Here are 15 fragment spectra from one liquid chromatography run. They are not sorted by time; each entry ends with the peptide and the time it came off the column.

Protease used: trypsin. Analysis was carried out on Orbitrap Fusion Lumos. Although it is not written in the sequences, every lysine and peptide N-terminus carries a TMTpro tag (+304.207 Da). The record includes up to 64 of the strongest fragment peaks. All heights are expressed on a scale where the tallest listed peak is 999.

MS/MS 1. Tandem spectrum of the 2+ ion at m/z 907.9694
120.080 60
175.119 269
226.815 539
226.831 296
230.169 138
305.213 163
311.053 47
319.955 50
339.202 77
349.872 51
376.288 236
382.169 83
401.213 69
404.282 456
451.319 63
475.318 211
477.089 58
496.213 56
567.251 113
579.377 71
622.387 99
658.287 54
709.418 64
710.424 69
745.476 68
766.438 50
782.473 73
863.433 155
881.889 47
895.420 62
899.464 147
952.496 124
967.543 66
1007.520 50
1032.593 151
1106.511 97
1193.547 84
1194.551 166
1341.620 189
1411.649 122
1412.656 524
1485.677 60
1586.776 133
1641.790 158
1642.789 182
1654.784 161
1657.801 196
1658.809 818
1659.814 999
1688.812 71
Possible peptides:
* VAFSGGEFQLNADR, 99%
Fragment assignments:
  120.080 imm F
  175.119 y1
  305.213 cleaved tag
  376.288 a1
  404.282 b1
  475.318 b2
  622.387 b3
  709.418 b4
  766.438 b5
  863.433 y7
  899.464 parent-NH3²⁺
  952.496 b7
  1106.511 y10
  1193.547 y11
  1411.649 y13
tR = 71.2 min

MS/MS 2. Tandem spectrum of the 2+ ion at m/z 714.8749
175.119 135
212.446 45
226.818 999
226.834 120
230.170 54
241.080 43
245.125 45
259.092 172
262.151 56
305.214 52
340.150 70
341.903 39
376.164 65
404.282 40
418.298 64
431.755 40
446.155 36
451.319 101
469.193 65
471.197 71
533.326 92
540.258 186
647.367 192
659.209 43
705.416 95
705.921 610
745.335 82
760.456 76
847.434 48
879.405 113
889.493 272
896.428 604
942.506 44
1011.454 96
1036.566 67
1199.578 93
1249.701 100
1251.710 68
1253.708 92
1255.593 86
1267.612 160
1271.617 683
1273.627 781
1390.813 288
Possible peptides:
* IDNLEFMSR, 99%
Fragment assignments:
  175.119 y1
  245.125 y2-NH3
  262.151 y2
  305.214 cleaved tag
  376.164 y3-NH3
  418.298 b1
  533.326 b2
  540.258 y4
  647.367 b3
  760.456 b4
  879.405 y7-NH3
  889.493 b5
  896.428 y7
  1011.454 y8
  1036.566 b6
tR = 72.9 min

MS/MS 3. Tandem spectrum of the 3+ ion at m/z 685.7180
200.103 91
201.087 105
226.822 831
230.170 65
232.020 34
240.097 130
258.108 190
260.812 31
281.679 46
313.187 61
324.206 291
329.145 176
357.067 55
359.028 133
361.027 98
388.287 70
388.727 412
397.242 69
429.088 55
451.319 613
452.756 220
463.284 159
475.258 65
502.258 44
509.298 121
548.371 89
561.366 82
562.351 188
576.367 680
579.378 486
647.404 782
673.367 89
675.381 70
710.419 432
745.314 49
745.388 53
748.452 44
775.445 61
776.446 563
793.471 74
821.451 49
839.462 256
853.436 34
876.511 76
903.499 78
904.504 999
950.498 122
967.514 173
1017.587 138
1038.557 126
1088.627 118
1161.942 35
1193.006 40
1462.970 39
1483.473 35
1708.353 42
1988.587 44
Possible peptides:
* GTIAEQIAQEMQK, 99%
Fragment assignments:
  200.103 internal-AQ
  201.087 internal-AE
  240.097 internal-EQ-H2O
  258.108 internal-EQ
  281.679 y2-NH3²⁺
  313.187 internal-QIA
  329.145 internal-AEQ
  451.319 y1
  463.284 b2
  475.258 y5-H2O²⁺
  548.371 a3
  561.366 y2-H2O
  562.351 y2-NH3
  576.367 b3
  579.378 y2
  647.404 b4
  710.419 y3
  748.452 a5
  776.446 b5
  821.451 y4-H2O
  839.462 y4
  876.511 a6
  904.504 b6
  950.498 y5-NH3
  967.514 y5
  1017.587 b7
  1038.557 y6
  1088.627 b8
tR = 81.6 min

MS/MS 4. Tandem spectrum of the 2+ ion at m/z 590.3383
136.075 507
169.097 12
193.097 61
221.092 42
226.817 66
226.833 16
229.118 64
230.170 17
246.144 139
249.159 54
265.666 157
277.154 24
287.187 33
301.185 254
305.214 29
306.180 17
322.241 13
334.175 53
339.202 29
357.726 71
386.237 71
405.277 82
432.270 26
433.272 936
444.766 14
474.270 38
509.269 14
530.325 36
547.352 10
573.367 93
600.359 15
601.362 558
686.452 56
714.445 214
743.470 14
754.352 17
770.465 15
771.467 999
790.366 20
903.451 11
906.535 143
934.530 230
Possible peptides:
* QPALGYLN, 99%
Fragment assignments:
  136.075 imm Y
  169.097 internal-PA
  193.097 internal-GY-CO
  221.092 internal-GY
  229.118 y2-NH3
  246.144 y2
  249.159 internal-YL-CO
  277.154 internal-YL
  305.214 cleaved tag
  334.175 internal-LGY
  339.202 internal-PALG
  405.277 a1
  433.272 b1
  530.325 b2
  573.367 a3
  601.362 b3
  686.452 a4
  714.445 b4
  743.470 a5
  771.467 b5
  906.535 a6
  934.530 b6
tR = 65.3 min

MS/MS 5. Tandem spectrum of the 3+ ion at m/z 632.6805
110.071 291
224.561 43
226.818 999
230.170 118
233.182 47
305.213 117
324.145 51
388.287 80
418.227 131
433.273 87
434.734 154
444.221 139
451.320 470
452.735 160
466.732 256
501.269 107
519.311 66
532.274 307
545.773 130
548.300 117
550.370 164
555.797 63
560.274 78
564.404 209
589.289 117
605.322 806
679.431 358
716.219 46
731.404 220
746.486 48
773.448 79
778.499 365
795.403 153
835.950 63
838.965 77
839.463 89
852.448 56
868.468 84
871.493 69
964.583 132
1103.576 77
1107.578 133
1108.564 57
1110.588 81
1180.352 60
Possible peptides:
* GAM(ox)TNHWVDIK, 99%
Fragment assignments:
  110.071 imm H
  305.213 cleaved tag
  433.273 b2
  451.320 y1
  466.732 b6²⁺
  564.404 y2
  679.431 y3
  731.404 b5-CH4SO
  778.499 y4
  795.403 b5
  964.583 y5
tR = 57.2 min

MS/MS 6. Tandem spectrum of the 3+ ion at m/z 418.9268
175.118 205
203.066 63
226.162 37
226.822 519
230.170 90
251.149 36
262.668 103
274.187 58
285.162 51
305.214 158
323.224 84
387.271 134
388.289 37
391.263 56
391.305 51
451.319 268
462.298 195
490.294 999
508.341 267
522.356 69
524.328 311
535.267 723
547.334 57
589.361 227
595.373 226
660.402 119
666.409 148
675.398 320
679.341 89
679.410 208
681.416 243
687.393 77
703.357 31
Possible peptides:
* NAVASGK, 98%
Fragment assignments:
  226.162 y1²⁺
  305.214 cleaved tag
  391.263 a1
  451.319 y1
  462.298 a2
  490.294 b2
  508.341 y2
  589.361 b3
  595.373 y3
  660.402 b4
  666.409 y4
tR = 36.5 min

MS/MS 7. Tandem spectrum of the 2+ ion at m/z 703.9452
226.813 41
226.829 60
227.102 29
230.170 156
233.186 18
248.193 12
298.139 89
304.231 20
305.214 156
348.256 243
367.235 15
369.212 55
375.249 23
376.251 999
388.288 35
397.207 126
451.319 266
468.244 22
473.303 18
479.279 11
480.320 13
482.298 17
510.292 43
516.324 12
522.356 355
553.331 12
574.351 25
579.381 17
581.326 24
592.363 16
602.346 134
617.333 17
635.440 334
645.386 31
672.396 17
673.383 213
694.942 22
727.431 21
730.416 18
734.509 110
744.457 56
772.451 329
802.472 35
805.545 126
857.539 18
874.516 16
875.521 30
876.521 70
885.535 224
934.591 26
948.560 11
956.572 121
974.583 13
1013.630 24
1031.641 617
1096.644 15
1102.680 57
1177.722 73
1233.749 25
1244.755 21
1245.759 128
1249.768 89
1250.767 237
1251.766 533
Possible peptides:
* APEAVIAK, 99%
Fragment assignments:
  227.102 internal-PE
  298.139 internal-PEA
  305.214 cleaved tag
  348.256 a1
  376.251 b1
  397.207 internal-PEAV
  451.319 y1
  473.303 b2
  510.292 internal-PEAVI
  516.324 y7²⁺
  522.356 y2
  574.351 a3
  581.326 internal-PEAVIA
  602.346 b3
  635.440 y3
  645.386 a4
  673.383 b4
  694.942 parent-H2O²⁺
  734.509 y4
  744.457 a5
  772.451 b5
  805.545 y5
  857.539 a6
  885.535 b6
  934.591 y6
  956.572 b7
  1013.630 y7-H2O
  1031.641 y7
tR = 57.1 min

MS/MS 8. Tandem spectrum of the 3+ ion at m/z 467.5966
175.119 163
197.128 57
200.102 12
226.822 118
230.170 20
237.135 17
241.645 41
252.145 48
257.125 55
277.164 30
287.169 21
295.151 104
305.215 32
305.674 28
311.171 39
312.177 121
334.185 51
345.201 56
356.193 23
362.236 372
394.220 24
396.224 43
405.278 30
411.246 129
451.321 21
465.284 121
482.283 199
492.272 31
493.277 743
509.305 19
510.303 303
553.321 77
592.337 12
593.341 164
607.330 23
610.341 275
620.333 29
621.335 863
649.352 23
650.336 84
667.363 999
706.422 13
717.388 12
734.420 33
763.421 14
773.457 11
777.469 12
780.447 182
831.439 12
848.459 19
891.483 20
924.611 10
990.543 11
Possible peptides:
* GMQIGGAAVHR, 99%
Fragment assignments:
  175.119 y1
  200.102 internal-GAA
  237.135 internal-VH
  241.645 y4²⁺
  257.125 internal-GGAA
  277.164 y5²⁺
  295.151 y2-NH3
  305.215 cleaved tag
  305.674 y6²⁺
  312.177 y2
  334.185 y7²⁺
  356.193 internal-QIGG
  362.236 b1
  394.220 y3-NH3
  411.246 y3
  465.284 a2
  482.283 y4
  493.277 b2
  553.321 y5
  593.341 a3
  610.341 y6
  621.335 b3
  650.336 y7-NH3
  667.363 y7
  706.422 a4
  717.388 b4-NH3
  734.420 b4
  763.421 y8-NH3
  780.447 y8
  831.439 b6-NH3
  848.459 b6
  891.483 y9-NH3
  990.543 b8
tR = 42.5 min

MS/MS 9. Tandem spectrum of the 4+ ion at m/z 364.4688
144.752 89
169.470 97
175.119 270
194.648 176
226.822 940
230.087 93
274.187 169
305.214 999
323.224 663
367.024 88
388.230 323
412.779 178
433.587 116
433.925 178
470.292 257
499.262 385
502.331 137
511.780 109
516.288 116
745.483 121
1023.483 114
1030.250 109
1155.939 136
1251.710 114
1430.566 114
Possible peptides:
* KSDQNVR, 99%
Fragment assignments:
  175.119 y1
  274.187 y2
  305.214 cleaved tag
  388.230 y3
  412.779 b2²⁺
  470.292 b3²⁺
  499.262 y4-NH3
  516.288 y4
tR = 21.2 min

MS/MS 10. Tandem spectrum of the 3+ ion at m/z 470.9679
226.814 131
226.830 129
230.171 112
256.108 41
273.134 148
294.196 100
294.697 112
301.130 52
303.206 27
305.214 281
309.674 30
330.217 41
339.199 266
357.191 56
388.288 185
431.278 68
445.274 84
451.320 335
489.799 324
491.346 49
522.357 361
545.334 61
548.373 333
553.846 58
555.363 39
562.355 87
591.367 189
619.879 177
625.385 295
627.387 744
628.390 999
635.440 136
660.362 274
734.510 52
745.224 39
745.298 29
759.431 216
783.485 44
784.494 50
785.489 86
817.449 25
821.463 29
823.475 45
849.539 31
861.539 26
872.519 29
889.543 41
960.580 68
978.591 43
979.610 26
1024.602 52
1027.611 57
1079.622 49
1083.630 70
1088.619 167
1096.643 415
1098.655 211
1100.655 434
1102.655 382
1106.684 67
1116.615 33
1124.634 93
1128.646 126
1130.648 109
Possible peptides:
* TRDVIAK, 98%
Fragment assignments:
  305.214 cleaved tag
  339.199 b3²⁺
  445.274 b5²⁺
  451.320 y1
  522.357 y2
  545.334 b2-NH3
  635.440 y3
  660.362 b3-NH3
  734.510 y4
  759.431 b4-NH3
  849.539 y5
  872.519 b5-NH3
  889.543 b5
  960.580 b6
tR = 43.0 min

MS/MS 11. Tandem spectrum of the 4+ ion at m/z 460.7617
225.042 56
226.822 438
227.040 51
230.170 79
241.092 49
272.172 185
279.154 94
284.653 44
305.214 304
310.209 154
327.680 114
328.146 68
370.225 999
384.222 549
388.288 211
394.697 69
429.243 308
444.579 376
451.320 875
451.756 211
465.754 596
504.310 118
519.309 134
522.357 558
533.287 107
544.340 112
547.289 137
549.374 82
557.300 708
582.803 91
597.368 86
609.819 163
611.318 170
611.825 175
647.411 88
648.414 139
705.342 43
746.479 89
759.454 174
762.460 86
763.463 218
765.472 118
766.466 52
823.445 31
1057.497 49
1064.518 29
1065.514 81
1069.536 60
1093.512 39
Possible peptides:
* DHPIYYAGPAK, 99%
Fragment assignments:
  279.154 b2²⁺
  305.214 cleaved tag
  310.209 y3²⁺
  327.680 b3²⁺
  384.222 b4²⁺
  451.320 y1
  465.754 b5²⁺
  522.357 y2
  547.289 b6²⁺
  557.300 b2
  582.803 b7²⁺
  611.318 b8²⁺
tR = 51.7 min

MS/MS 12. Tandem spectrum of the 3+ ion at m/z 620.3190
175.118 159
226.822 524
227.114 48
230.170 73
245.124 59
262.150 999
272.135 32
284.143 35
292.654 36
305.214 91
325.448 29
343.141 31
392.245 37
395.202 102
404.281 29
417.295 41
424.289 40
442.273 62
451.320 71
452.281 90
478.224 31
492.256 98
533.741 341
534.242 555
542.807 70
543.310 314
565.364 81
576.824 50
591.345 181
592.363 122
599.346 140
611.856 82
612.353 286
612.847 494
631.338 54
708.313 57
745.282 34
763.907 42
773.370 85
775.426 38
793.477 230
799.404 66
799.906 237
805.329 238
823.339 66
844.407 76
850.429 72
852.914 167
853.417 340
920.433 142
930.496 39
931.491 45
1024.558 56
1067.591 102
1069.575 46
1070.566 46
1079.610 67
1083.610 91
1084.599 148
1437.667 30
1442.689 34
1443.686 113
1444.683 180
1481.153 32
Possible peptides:
* FLIDSRDTETDSR, 99%
Fragment assignments:
  175.118 y1
  245.124 y2-NH3
  262.150 y2
  305.214 cleaved tag
  424.289 a1
  452.281 b1
  478.224 y4
  533.741 y9²⁺
  565.364 b2
  708.313 y6
  793.477 b4
  799.404 b11²⁺
  805.329 y7-H2O
  823.339 y7
tR = 57.6 min

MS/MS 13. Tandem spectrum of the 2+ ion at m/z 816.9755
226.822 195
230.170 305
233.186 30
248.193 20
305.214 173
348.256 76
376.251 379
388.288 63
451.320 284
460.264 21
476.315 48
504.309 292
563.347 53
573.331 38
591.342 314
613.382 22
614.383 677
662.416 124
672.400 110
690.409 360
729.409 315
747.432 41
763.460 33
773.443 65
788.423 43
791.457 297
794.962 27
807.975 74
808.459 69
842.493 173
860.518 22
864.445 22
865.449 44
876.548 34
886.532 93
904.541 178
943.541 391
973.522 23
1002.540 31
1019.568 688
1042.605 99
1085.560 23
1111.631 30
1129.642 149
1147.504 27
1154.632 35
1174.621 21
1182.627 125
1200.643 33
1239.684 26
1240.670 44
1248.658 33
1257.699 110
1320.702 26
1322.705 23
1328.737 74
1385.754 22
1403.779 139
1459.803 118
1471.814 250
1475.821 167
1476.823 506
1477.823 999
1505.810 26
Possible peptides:
* AQSVTLDYK, 99%
Fragment assignments:
  305.214 cleaved tag
  348.256 a1
  376.251 b1
  451.320 y1
  476.315 a2
  504.309 b2
  563.347 a3
  573.331 b3-H2O
  591.342 b3
  614.383 y2
  662.416 a4
  672.400 b4-H2O
  690.409 b4
  729.409 y3
  763.460 a5
  773.443 b5-H2O
  791.457 b5
  807.975 parent-H2O²⁺
  808.459 parent-NH3²⁺
  842.493 y4
  876.548 a6
  886.532 b6-H2O
  904.541 b6
  943.541 y5
  1002.540 b7-NH3
  1019.568 b7
  1042.605 y6
  1111.631 y7-H2O
  1129.642 y7
  1154.632 a8
  1182.627 b8
  1239.684 y8-H2O
  1240.670 y8-NH3
  1257.699 y8
tR = 58.9 min

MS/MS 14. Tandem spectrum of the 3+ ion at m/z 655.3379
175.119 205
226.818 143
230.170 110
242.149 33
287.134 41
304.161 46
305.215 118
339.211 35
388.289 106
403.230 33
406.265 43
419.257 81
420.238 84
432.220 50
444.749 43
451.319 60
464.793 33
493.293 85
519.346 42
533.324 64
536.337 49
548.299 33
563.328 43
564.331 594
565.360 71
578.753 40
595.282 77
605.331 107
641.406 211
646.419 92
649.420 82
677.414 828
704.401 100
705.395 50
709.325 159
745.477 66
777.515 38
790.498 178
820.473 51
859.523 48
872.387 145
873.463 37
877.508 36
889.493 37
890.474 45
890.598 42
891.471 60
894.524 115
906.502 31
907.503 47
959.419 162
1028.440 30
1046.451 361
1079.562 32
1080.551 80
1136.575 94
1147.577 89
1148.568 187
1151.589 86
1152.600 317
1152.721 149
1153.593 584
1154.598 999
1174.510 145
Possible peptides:
* STALLQSSYNYQER, 99%
Fragment assignments:
  175.119 y1
  287.134 y2-NH3
  304.161 y2
  305.215 cleaved tag
  432.220 y3
  493.293 b2
  536.337 a3
  564.331 b3
  578.753 y9-H2O²⁺
  595.282 y4
  649.420 a4
  677.414 b4
  709.325 y5
  790.498 b5
  872.387 y6
  959.419 y7
  1028.440 y8-H2O
  1046.451 y8
  1174.510 y9
Probably co-isolated: NWVTTVER, 2+, precursor 654.86. Ions: y3 403.230, b2 605.331, b3 704.401, y7 890.474, b5 906.502
tR = 58.0 min

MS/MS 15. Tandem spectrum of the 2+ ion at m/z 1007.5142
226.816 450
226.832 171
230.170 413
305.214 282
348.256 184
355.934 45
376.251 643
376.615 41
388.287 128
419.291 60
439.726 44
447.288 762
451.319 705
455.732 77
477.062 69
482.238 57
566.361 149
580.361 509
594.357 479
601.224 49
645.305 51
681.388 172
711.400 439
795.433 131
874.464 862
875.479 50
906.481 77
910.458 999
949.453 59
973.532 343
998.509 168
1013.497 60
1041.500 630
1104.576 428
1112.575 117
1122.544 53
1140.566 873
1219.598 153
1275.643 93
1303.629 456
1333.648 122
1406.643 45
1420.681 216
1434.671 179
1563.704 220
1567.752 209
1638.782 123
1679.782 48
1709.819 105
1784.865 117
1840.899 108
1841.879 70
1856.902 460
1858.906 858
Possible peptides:
* AAFSNDMVYMEK, 99%
Fragment assignments:
  305.214 cleaved tag
  348.256 a1
  376.251 b1
  419.291 a2
  447.288 b2
  451.319 y1
  566.361 a3
  580.361 y2
  594.357 b3
  681.388 b4
  711.400 y3
  795.433 b5
  874.464 y4
  910.458 b6
  973.532 y5
  998.509 parent-H2O²⁺
  1013.497 a7
  1041.500 b7
  1104.576 y6
  1112.575 a8
  1140.566 b8
  1219.598 y7
  1275.643 a9
  1303.629 b9
  1333.648 y8
  1420.681 y9
  1434.671 b10
  1563.704 b11
  1567.752 y10
  1638.782 y11
tR = 74.0 min